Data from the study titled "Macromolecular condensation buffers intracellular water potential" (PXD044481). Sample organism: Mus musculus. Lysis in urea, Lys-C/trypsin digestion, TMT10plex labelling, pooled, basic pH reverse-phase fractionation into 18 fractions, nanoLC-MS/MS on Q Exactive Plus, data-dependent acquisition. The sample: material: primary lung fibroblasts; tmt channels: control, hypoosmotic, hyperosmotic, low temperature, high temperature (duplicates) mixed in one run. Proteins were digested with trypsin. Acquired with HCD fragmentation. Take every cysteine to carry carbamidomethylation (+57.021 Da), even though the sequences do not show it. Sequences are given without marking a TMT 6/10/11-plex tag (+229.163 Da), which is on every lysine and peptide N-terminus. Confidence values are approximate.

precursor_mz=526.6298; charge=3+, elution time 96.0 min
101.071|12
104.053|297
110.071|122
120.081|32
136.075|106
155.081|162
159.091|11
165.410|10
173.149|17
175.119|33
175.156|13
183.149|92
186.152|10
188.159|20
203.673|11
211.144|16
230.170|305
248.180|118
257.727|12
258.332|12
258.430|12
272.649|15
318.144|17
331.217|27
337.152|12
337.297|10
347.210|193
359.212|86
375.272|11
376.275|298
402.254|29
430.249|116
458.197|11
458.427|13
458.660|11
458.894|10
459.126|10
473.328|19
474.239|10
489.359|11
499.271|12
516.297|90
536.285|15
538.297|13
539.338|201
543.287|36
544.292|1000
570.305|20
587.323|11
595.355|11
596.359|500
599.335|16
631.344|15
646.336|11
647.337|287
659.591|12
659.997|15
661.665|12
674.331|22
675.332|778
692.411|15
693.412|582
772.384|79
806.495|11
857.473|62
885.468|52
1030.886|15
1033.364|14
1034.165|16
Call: EANMPLPGYK (confidence 99%)
Modified residues: only the fixed ones
Precursor mass error: -0.8 ppm
Matched intensity: 86%
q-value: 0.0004
From protein: Plastin-3 (Pls3, Q99K51)
Location: 43-52
Protein's organism: Mus musculus
Order taken from the database: none
Matched peaks: immonium M 104.053, immonium Y 136.075, int PG 155.081, int PL-CO 183.149, int PL 211.144, whole tag 230.170, int PGY 318.144, a1 331.217, y4^2+ 347.210, b1 359.212, y1 376.275, a2 402.254, b2 430.249, a3 516.297, y2 539.338, b3 544.292, y3 596.359, a4 647.337, b4 675.332, y4 693.412, b5 772.384, y5 806.495, a6 857.473, b6 885.468